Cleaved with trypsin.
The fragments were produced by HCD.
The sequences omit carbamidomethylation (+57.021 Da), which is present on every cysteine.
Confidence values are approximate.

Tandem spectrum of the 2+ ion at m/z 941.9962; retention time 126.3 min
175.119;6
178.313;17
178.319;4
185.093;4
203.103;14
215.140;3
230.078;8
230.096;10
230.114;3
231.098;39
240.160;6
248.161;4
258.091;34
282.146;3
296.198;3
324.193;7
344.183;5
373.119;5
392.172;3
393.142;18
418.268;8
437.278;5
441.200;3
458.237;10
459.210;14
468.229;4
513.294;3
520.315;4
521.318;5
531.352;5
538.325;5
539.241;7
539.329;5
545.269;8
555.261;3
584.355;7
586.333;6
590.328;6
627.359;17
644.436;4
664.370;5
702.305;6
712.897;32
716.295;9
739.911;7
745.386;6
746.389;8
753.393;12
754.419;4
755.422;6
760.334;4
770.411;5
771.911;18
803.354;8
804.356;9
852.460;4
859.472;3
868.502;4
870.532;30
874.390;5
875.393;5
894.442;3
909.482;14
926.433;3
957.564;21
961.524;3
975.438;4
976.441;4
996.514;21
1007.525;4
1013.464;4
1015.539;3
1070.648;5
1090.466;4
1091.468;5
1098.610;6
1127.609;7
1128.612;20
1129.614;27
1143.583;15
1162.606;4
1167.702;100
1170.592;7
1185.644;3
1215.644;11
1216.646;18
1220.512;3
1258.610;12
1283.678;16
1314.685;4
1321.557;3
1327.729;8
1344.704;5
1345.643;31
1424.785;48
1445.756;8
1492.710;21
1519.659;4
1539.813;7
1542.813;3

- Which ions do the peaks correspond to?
  248.161 y_2 +TK; 418.268 y_4 +GL; 531.352 y_5 +L; 644.436 y_6 +L; 870.532 y_8 +PE; 957.564 y_9 +S; 1070.648 y_10 +L; 1167.702 y_11 +P; 584.355 y_11(2+); 1327.729 y_12 +C; 664.370 y_12(2+); 1424.785 y_13 +P; 712.897 y_13(2+); 1539.813 y_14 +D; 770.411 y_14(2+); 231.098 b_2 +TE; 344.183 b_3 +L; 459.210 b_4 +D; 716.295 b_6 +PC; 926.433 b_8 +PL; 1013.464 b_9 +S; 441.200 b_4-H2O; 203.103 a_2; 373.119 internal DPC; 468.229 internal PCPL; 555.261 internal PCPLS

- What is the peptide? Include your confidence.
  - TELDPCPLSPELLGLTK	0.99

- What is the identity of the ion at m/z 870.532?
  m/z 870.532, ion y_8, the last 8 residues (PELLGLTK), charge 1+.

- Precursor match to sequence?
  Error +1.1 ppm vs. calculated m/z 941.9952.

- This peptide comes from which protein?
  N-acetylmuramoyl-L-alanine amidase (PGLYRP2, Q96PD5), residues 79 to 95.